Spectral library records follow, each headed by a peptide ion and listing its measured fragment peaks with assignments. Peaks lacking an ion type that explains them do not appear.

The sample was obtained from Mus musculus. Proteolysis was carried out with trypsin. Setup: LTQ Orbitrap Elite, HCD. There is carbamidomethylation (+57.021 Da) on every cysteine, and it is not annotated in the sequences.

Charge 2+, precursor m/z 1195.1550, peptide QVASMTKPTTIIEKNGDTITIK
129.102 237 y1-H2O
147.113 63 y1
200.139 201 a2
228.134 166 b2
230.150 254 internal TK
281.160 64 b3-H2O
282.145 97 b3-NH3
299.171 165 b3
320.126 64 internal SMT
361.244 197 y3
368.192 150 b4-H2O
369.178 195 b4-NH3
386.203 146 b4
391.164 109 internal ASMT
413.237 65 internal PTTI
474.326 57 y4
499.233 152 b5-H2O
500.221 62 b5-NH3
517.243 72 b5
575.375 198 y5
600.280 116 b6-H2O
601.265 153 b6-NH3
618.291 113 b6
728.374 160 b7-H2O
746.385 100 b7
747.415 94 y7
843.450 59 b8
861.465 157 y8
886.507 65 y16++
937.034 61 y17++
989.564 155 y9
1002.542 57 y18++
1046.070 64 y19++
1081.583 107 y20++
1113.091 55 b21-H2O++
1118.597 128 y10
1158.610 66 b11
1186.144 381 parent-H2O++
1186.637 901 parent-NH3++
1231.684 149 y11
1254.672 55 b12-NH3
1344.764 69 y12
1400.734 80 b13
1445.815 71 y13
1625.894 118 y15-H2O
1643.911 999 y15
1772.006 95 y16
1873.035 57 y17
Estimated confidence: 0.99